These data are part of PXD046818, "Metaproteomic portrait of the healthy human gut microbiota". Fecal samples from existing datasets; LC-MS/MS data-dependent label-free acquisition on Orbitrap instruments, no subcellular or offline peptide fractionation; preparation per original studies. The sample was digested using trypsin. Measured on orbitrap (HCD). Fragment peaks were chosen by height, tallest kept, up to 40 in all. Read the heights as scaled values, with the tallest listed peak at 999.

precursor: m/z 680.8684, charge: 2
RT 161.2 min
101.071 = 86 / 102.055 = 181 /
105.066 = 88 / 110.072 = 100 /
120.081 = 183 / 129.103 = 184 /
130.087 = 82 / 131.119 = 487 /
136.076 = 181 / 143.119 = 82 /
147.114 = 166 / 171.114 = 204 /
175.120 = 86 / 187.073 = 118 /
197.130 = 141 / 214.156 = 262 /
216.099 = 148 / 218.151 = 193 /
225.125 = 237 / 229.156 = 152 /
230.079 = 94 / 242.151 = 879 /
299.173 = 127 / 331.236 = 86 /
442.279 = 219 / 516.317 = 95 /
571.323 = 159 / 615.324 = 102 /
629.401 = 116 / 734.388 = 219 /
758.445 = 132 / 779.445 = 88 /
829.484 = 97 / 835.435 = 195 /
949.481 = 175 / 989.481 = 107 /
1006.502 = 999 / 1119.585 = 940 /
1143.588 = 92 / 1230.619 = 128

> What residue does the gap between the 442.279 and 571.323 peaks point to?
The gap is 129.044, which matches glutamate (E), residue mass 129.043.

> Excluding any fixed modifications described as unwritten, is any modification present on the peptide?
No, none.

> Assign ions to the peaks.
y2+ +PI 229.156 | y4+ +GR 442.279 | y5+ +E 571.323 | y6+ +Y 734.388 | y7+ +T 835.435 | y8+ +N 949.481 | y9+ +G 1006.502 | y10+ +I 1119.585 | b2+ +IQ 242.151 | b11++ 615.324 | y9-NH3+ 989.481 | y11-NH3+ 1230.619 | b2-NH3+ 225.125 | a2+ 214.156 | internal-IG-CO 143.119 | internal-IG 171.114 | internal-EG 187.073 | internal-NT 216.099 | internal-QIG 299.173 | imm(Q) 101.071 | imm(E) 102.055 | imm(Y) 136.076

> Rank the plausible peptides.
IQIGNTYEGRPI
Confidence: very high

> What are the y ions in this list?
y2, y4, y5, y6, y7, y8, y9 and y10.

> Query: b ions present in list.
b2 and b11.